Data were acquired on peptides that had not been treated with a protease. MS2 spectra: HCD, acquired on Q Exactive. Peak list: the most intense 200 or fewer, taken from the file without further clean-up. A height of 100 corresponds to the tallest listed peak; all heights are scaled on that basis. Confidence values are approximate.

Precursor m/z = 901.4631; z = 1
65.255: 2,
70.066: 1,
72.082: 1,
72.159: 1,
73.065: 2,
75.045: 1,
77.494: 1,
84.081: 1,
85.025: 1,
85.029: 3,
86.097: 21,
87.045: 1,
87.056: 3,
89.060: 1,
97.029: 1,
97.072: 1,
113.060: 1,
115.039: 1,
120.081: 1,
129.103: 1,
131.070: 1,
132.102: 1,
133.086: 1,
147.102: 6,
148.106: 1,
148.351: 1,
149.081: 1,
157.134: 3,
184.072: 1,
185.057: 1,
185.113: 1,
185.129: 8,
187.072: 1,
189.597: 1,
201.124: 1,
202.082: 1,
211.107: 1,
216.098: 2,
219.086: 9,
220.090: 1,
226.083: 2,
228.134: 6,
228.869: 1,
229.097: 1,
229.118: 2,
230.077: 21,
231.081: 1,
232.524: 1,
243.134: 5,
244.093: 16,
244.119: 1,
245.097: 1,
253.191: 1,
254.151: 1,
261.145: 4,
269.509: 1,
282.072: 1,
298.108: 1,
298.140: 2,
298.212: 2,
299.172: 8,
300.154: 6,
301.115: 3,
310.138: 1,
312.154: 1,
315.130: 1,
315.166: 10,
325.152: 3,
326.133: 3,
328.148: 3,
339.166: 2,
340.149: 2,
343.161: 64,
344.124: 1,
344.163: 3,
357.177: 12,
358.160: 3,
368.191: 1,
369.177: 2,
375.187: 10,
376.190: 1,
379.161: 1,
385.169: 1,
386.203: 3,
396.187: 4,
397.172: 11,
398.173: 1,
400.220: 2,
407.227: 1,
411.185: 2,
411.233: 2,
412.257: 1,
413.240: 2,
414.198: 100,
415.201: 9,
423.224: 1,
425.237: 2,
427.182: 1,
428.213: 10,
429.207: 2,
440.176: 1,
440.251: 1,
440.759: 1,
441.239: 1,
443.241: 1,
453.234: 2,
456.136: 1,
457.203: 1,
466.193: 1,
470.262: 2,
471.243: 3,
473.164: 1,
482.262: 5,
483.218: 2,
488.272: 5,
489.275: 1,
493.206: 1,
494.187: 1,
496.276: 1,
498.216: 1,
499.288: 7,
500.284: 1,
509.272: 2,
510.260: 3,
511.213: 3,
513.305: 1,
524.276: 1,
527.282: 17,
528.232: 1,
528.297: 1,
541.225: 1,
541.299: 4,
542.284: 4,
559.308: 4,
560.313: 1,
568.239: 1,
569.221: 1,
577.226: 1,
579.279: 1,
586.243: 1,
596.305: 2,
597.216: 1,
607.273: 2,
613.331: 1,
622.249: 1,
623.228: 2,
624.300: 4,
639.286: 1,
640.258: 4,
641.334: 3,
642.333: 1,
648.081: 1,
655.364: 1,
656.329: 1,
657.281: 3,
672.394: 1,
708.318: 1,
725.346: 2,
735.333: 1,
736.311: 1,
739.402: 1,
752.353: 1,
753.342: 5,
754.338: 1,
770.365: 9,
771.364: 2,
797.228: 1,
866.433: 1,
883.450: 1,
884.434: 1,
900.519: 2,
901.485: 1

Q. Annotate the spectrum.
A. 86.097: Imm-L/I, 87.056: a1, 132.102: y1, 157.134: internal IA-CO, 185.129: internal IA, 201.124: internal DI-CO, 202.082: a2, 216.098: internal NE-CO, 226.083: internal NE-H2O, 228.134: internal IN, 229.118: internal DI, 230.077: b2, 231.081: b2 isotope, 243.134: y2-H2O, 244.093: internal NE, 245.097: internal NE isotope, 261.145: y2, 298.212: internal IAI, 299.172: internal AIN, 300.154: internal DIA, 315.166: a3, 343.161: b3, 344.163: b3 isotope, 357.177: y3-H2O, 375.187: y3, 376.190: y3 isotope, 386.203: a4, 396.187: b4-H2O, 397.172: b4-NH3, 398.173: b4-NH3 isotope, 412.257: internal IAIN, 413.240: internal DIAI, 414.198: b4, 415.201: b4 isotope, 428.213: internal AINE, 470.262: y4-H2O, 471.243: y4-NH3, 488.272: y4, 489.275: y4 isotope, 499.288: a5, 509.272: b5-H2O, 510.260: b5-NH3, 527.282: b5, 541.299: y5-H2O, 542.284: y5-NH3, 559.308: y5, 560.313: y5 isotope, 624.300: b6-NH3, 655.364: y6-NH3, 672.394: y6, 752.353: b7-H2O, 753.342: b7-NH3, 754.338: b7-NH3 isotope, 770.365: b7, 771.364: b7 isotope, 883.450: precursor-H2O, 884.434: precursor-NH3

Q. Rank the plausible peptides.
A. NDIAINEL
Chance of being right: 0.99

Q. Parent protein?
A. 26S proteasome non-ATPase regulatory subunit 7 (PSMD7, P51665), residues 104 to 111.

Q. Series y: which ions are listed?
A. y1, y2, y3, y4, y5 and y6.

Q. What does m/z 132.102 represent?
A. m/z 132.102 is assigned as y1, that is, the last residue (L), charge 1+.